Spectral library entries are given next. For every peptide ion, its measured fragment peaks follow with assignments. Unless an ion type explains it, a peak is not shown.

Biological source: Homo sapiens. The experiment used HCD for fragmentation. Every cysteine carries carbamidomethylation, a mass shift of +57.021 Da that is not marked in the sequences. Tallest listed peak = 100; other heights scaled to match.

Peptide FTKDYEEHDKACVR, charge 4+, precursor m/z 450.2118
110.072	18	imm H
120.081	100	imm F
133.043	3	imm C(cam)
136.076	10	imm Y
175.119	6	y1+
212.139	1	internal-TK-H2O
221.128	11	a2+
230.150	4	internal-TK
244.129	1	internal-KD
249.123	3	b2+
251.103	8	internal-DY-CO
253.094	5	internal-HD
274.187	4	y2+
279.097	3	internal-DY
295.817	5	y7+++
345.177	1	internal-TKD
374.691	4	y6++
434.218	7	y3+
436.199	3	y10+++
443.220	12	y7++
498.737	7	y8-H2O++
505.255	11	y4+
507.743	4	y8++
517.242	5	y12+++
550.923	4	y13+++
563.257	4	y9-H2O++
572.267	5	y9++
633.349	10	y5+
653.798	8	y10++
702.303	3	y11-H2O++
702.799	4	y11-NH3++
711.309	25	y11++
748.376	9	y6+
885.432	3	y7+
How sure: very high

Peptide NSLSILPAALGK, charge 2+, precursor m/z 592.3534
129.103	13	y1-H2O+
141.103	7	internal-PA-CO
147.113	5	y1+
169.097	16	internal-PA
173.129	15	internal-SL-CO
174.088	25	a2+
183.113	7	internal-SL-H2O
184.072	6	b2-H2O+
186.124	7	y2-H2O+
201.124	20	internal-SL
202.083	35	b2+
204.135	14	y2+
240.135	36	internal-PAA
297.156	25	b3-H2O+
298.139	18	b3-NH3+
315.167	36	b3+
317.219	19	y3+
353.219	29	internal-LPAA
384.189	20	b4-H2O+
385.171	7	b4-NH3+
388.256	14	y4+
402.199	5	b4+
410.241	7	internal-PAALG
459.294	4	y5+
556.347	100	y6+
669.431	45	y7+
782.516	16	y8+
869.547	40	y9+
982.633	9	y10+
How sure: high

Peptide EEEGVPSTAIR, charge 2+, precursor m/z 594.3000
129.104	4	internal-GV-CO
157.099	1	internal-GV
175.121	4	y1+
187.073	9	internal-EG
231.100	6	a2+
241.084	18	b2-H2O+
259.095	6	b2+
268.132	2	internal-EGV-H2O
286.143	2	internal-EGV
322.693	7	y6++
357.180	2	internal-PSTA
359.243	2	y3+
370.128	5	b3-H2O+
388.140	1	b3+
415.186	1	internal-EEGV
427.151	13	b4-H2O+
445.162	3	b4+
460.293	2	y4+
470.267	1	internal-PSTAI
516.234	4	a5+
526.219	1	b5-H2O+
544.229	1	b5+
547.326	4	y5+
626.369	2	y6-H2O+
627.355	3	y6-NH3+
644.380	100	y6+
743.450	3	y7+
800.471	11	y8+
929.517	9	y9+
How sure: high

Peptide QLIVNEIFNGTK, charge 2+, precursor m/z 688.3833
120.081	7	imm F
129.102	8	y1-H2O+
130.086	5	y1-NH3+
147.113	8	y1+
185.165	11	internal-IV-CO
199.180	2	internal-LI-CO
213.159	4	internal-IV
214.119	7	internal-VN
214.155	61	a2+
224.139	41	b2-H2O+
225.123	7	b2-NH3+
227.174	2	internal-LI
242.150	44	b2+
244.092	10	internal-NE
248.160	4	y2+
305.182	11	y3+
327.201	2	internal-IVN
337.223	22	b3-H2O+
338.206	27	b3-NH3+
343.160	7	internal-VNE
355.233	32	b3+
357.177	10	internal-NEI
402.198	9	y4-NH3+
419.224	27	y4+
436.291	4	b4-H2O+
437.280	6	b4-NH3+
456.245	6	internal-IVNE
549.265	6	y5-NH3+
550.338	2	b5-H2O+
551.323	3	b5-NH3+
566.293	44	y5+
662.352	5	y6-NH3+
679.376	100	y6+
790.409	4	y7-H2O+
792.453	5	b7-H2O+
808.418	25	y7+
904.452	3	y8-H2O+
905.437	12	y8-NH3+
922.461	81	y8+
1003.517	4	y9-H2O+
1004.508	11	y9-NH3+
1021.530	72	y9+
1117.597	6	y10-NH3+
1134.614	56	y10+
1247.700	2	y11+
How sure: very high

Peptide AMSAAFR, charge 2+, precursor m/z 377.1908
120.081	5	imm F
131.082	2	internal-SA-CO
158.093	3	y1-NH3+
159.077	3	internal-SA
175.090	31	a2+
175.119	13	y1+
191.118	2	internal-AF-CO
203.085	7	b2+
212.103	1	internal-SAA-H2O
219.081	1	internal-MS
219.113	2	internal-AF
230.114	5	internal-SAA
272.107	2	b3-H2O+
290.118	1	b3+
305.161	7	y2-NH3+
322.188	4	y2+
332.666	2	y6-H2O++
393.225	13	y3+
464.262	14	y4+
533.285	3	y5-H2O+
534.270	3	y5-NH3+
551.295	100	y5+
664.325	4	y6-H2O+
682.335	5	y6+
How sure: very high